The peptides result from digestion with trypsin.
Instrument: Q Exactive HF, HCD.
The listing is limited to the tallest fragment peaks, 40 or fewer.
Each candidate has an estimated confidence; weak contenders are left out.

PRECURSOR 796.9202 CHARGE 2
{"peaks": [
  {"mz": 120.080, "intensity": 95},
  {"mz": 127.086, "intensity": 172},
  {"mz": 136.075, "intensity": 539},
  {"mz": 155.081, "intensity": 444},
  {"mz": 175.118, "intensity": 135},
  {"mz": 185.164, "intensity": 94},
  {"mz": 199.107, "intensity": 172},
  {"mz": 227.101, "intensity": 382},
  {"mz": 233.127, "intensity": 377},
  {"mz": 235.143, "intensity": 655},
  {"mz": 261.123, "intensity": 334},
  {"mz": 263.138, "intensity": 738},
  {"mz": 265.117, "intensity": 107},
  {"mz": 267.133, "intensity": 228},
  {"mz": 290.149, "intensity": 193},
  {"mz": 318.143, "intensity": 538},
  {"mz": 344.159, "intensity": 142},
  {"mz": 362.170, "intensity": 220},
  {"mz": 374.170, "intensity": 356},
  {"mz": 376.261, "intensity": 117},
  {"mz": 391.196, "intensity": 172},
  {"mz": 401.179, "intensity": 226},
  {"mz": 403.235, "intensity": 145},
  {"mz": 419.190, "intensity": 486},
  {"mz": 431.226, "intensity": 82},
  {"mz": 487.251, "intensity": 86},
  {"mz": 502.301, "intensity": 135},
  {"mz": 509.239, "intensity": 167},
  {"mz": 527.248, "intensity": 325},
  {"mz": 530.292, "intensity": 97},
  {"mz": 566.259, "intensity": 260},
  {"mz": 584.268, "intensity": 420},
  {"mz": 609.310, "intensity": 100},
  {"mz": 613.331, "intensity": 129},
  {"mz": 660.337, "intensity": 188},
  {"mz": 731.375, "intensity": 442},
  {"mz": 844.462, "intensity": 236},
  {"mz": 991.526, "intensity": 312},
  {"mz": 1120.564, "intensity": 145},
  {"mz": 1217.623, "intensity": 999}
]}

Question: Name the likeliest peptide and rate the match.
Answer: VYIPEFIAANQTAR (confidence 99%)

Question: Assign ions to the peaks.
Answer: F immonium at 120.080, Y immonium at 136.075, y1 at 175.118, int PE-28 at 199.107, int PE at 227.101, a2 at 235.143, b2 at 263.138, int PEF at 374.170, int FIAA at 403.235, int IPEF at 487.251, y11(2+) at 609.310, y6 at 660.337, y7 at 731.375, y8 at 844.462, y9 at 991.526, y10 at 1120.564, y11 at 1217.623

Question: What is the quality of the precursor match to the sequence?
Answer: The calculated m/z is 796.9252, so the error is -6.3 ppm.